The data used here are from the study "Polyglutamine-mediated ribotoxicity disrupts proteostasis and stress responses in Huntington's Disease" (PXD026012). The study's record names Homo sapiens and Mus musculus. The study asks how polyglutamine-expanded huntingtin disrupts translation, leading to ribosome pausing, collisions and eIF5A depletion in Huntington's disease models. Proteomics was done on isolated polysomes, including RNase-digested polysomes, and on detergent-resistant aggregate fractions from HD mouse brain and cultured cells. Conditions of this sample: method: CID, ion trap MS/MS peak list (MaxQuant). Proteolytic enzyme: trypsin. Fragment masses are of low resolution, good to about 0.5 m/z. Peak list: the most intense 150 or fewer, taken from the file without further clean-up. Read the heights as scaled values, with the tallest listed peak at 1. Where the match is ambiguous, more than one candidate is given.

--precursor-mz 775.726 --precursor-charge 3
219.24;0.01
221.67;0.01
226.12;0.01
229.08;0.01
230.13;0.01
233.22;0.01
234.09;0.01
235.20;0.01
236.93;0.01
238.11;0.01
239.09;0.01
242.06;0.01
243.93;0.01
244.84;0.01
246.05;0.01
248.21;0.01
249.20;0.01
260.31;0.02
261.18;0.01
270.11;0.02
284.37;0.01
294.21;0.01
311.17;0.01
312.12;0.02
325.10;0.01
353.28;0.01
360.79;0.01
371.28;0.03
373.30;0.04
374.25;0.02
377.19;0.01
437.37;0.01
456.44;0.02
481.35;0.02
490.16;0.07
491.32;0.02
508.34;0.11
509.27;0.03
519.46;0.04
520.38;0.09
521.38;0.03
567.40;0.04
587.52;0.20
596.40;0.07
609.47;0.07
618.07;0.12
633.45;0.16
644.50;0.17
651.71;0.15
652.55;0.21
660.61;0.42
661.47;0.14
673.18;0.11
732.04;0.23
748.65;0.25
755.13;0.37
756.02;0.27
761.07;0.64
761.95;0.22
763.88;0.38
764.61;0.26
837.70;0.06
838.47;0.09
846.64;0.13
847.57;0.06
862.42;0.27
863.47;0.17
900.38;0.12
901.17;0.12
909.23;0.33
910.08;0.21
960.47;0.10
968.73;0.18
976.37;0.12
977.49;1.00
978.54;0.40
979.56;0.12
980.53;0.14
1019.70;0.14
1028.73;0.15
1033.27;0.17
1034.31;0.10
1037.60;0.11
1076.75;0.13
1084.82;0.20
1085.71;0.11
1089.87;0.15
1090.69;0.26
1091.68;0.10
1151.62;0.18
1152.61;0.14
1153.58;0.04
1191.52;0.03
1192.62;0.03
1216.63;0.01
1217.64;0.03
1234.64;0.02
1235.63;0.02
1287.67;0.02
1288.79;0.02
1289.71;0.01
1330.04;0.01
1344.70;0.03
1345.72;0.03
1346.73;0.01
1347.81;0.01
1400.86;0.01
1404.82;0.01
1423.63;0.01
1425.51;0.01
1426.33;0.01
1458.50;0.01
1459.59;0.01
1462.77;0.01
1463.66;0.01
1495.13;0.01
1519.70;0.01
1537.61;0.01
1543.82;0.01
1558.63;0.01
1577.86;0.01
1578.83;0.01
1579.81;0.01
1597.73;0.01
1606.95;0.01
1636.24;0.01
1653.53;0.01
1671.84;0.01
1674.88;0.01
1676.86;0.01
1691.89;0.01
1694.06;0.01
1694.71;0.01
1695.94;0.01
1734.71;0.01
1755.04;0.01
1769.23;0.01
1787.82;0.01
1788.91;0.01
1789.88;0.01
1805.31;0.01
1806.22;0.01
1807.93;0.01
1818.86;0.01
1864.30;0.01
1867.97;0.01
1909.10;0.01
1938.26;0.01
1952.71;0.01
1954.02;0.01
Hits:
- (+57.02)-ALLFVMMDLTGEVSNGAVAMAK: 0.35
- other: 0.65
Measured neutral mass: 2324.156 Da
Ion assignments: 567.40 y12(2+), 618.07 y13(2+), 732.04 y15(2+) or b6, 761.07 y8, 761.95 y8 M+1, 960.47 b8-H2O, 1089.87 b21(2+) or y21-H2O(2+), 1192.62 b10